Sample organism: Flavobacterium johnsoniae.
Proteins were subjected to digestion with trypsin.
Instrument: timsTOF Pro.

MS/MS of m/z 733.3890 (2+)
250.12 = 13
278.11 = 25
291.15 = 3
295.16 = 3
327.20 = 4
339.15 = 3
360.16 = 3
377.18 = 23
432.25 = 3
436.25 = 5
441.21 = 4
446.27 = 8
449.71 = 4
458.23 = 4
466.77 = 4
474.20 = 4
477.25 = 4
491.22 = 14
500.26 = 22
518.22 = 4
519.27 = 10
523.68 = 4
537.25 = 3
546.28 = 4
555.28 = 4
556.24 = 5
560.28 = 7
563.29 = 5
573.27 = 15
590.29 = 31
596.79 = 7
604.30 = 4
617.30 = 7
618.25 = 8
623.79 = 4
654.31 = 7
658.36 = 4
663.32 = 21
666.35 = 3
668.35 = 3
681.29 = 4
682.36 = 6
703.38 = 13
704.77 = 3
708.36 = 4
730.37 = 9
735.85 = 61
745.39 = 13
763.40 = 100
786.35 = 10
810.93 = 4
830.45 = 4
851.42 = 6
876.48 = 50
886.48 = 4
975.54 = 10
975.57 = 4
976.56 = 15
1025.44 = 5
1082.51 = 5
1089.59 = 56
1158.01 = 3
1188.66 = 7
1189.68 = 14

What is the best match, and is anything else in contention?
NYVNVLPFSN[Deamidated]GIK
Estimated confidence: fairly confident

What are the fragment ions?
mz,ion
432.25,y4
519.27,y5
666.35,y6
763.40,y7
876.48,y8
975.54,y9
1089.59,y10
1188.66,y11
278.11,b2
377.18,b3
491.22,b4
590.29,b5
703.38,b6
745.39,y7-18
360.16,b3-17
474.20,b4-17
573.27,b5-17
250.12,a2
327.20,int. NVL

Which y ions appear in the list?
y4, y5, y6, y7, y8, y9, y10 and y11.

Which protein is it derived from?
Acriflavin resistance protein (BKM63_20960, A0A1J7BMF3), residues 66 to 78 (shared; other genes: 1).

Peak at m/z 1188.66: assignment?
m/z 1188.66: y11, the last 11 residues (VNVLPFSNGIK), charge 1+.